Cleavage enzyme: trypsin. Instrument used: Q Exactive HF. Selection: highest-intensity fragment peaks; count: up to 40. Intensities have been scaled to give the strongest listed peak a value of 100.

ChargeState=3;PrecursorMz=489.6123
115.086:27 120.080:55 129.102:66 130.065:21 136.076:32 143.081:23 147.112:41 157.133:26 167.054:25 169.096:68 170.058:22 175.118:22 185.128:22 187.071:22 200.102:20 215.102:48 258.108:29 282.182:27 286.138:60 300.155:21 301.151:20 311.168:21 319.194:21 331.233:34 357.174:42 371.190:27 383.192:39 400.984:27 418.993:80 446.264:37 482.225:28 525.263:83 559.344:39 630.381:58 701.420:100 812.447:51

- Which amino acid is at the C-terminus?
  Lysine, written K.

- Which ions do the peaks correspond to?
  147.11 y1, 331.23 y3, 446.26 y4, 559.34 y5, 630.38 y6, 701.42 y7, 215.10 b2, 286.14 b3, 357.17 b4, 525.26 b6, 129.10 y1-H2O, 812.45 y8-NH3, 115.09 int(AA-CO), 143.08 int(AA), 157.13 int(AI-CO), 169.10 int(AP), 185.13 int(AI), 187.07 int(DA), 200.10 int(QA), 258.11 int(DAA), 282.18 int(PAI), 300.16 int(ALD), 311.17 int(AAPA), 371.19 int(AALD)

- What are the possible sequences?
  VDAAPAIQAALDLAK (prob. 0.99)

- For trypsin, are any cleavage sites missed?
  No.

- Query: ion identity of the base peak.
  Peak m/z 701.420 -> y7: the last 7 residues (AALDLAK), charge 1+.

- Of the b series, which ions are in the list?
  b2, b3, b4 and b6.

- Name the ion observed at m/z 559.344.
  At m/z 559.344: y5, corresponding to the last 5 residues (LDLAK), charge 1+.